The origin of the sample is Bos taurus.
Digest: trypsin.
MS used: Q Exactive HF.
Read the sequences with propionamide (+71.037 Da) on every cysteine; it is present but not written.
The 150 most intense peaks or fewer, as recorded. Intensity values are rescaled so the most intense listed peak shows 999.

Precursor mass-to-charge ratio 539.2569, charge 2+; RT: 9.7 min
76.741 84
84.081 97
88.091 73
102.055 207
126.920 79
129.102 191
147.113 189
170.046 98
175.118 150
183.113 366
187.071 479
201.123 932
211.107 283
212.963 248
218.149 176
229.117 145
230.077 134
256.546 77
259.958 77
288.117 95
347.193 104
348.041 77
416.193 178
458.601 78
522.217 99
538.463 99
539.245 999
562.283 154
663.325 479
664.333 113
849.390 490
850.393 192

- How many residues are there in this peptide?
  10 amino acid residues.

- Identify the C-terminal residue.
  Lysine, K.

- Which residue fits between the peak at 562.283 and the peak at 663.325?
  The observed gap, 101.042, agrees with the residue mass of threonine (T), 101.048.

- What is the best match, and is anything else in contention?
  EVGETSQEAK
Estimated confidence: very strong
Runners-up: none

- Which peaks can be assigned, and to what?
  84.081 imm K-NH3; 102.055 a(1); 129.102 y(1)-H2O; 147.113 y(1); 187.071 internal GE; 201.123 a(2); 211.107 b(2)-H2O; 218.149 y(2); 229.117 b(2); 288.117 internal GET; 347.193 y(3); 416.193 y(8)-H2O^2+; 562.283 y(5); 663.325 y(6); 664.333 y(6) M+1; 849.390 y(8); 850.393 y(8) M+1

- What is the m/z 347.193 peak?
  Assignment for m/z 347.193: y(3), i.e. the last 3 residues (EAK), charge 1+.

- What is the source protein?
  Craniofacial development protein 2 (CFDP2, O02751), residues 542 to 551 (shared; other genes: 2).

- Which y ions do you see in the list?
  y1, y2, y3, y5, y6 and y8.

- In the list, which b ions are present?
  b2.